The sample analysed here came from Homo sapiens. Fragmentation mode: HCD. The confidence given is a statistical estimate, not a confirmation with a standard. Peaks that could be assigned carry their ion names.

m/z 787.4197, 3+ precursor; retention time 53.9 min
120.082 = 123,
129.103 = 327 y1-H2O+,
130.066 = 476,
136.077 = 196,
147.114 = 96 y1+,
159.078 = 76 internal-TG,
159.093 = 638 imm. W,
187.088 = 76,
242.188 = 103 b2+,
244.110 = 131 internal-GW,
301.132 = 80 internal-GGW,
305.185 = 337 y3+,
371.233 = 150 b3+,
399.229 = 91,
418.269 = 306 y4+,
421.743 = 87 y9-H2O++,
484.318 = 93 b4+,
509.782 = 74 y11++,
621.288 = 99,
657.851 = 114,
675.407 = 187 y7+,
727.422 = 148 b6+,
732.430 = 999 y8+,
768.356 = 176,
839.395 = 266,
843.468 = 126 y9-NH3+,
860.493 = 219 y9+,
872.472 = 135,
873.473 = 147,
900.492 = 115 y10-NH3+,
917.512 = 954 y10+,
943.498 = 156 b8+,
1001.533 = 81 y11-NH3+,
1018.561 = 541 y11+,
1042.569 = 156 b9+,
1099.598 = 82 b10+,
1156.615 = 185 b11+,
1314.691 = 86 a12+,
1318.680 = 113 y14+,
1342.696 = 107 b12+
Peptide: IKEIGWTDVGGWTGQGGSILGTK
Match confidence: secure
Modifications: none
Precursor mass error: +8.5 ppm
Intensity explained: 78%
Source protein: ATP-dependent 6-phosphofructokinase, platelet type (PFKP, Q01813)
Organism: Homo sapiens
Precursor neutral mass: 2359.237 Da